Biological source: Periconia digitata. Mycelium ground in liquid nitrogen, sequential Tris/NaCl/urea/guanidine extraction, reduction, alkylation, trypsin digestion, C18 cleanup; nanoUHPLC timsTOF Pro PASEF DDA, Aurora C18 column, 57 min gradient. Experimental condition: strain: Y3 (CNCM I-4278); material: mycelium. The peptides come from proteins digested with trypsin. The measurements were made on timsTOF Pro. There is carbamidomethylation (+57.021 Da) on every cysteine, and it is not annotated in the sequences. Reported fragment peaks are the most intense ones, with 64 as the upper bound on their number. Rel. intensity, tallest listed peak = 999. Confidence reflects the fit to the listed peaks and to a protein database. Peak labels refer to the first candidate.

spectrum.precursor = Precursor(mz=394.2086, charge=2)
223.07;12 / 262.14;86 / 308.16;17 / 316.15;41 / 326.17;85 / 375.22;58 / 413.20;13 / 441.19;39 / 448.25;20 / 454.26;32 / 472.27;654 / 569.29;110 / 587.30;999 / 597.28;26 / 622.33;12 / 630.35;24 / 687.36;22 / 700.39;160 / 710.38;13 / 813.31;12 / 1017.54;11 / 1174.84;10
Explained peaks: 262.14 -> y2 +DK | 375.22 -> y3 +I | 472.27 -> y4 +P | 587.30 -> y5 +D | 700.39 -> y6 +L | 316.15 -> b3 +SLD | 413.20 -> b4 +P | 454.26 -> y4-H2O | 569.29 -> y5-H2O | 326.17 -> int. LDP | 441.19 -> int. DPID
Candidates, best first:
  SLDPIDK | 99%
Modifications: none; Chemical formula: C34H58N8O13; Calculated mass: 786.4123 Da; Precursor error: -12.3 ppm; Matched intensity: 93%; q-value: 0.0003; Observed mass: 786.403 Da; Residues the ladder does not order: D6-K7